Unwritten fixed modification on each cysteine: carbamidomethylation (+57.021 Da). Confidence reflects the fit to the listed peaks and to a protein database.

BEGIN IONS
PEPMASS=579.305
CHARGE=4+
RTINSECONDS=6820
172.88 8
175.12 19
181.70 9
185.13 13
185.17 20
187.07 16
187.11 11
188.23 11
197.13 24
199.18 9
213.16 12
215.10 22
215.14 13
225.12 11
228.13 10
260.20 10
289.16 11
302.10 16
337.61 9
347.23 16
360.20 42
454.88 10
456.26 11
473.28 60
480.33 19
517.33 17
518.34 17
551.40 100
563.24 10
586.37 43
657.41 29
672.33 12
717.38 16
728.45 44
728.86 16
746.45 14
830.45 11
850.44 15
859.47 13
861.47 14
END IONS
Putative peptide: KHENVLEIGAGSGYMAALLANR (confidence 0.90)
Explained intensity: 37%
Cleavages seen: 9 of 21
Taxon: Cupriavidus metallidurans
Precursor neutral mass: 2313.191 Da
Assigned peaks: 175.12: y1 | 289.16: y2 | 360.20: y3 | 456.26: y4-NH3 | 473.28: y4 | 586.37: y5 | 657.41: y6 | 728.45: y7 | 850.44: b7 | 859.47: y8

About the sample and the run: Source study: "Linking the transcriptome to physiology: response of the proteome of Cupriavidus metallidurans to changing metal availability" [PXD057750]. Species of origin: Cupriavidus metallidurans CH34. Experimental condition: medium: Tris-buffered mineral salt medium with sodium gluconate. The digestion used trypsin. The fragmentation method was HCD, and the measurements were made on Orbitrap Exploris 480.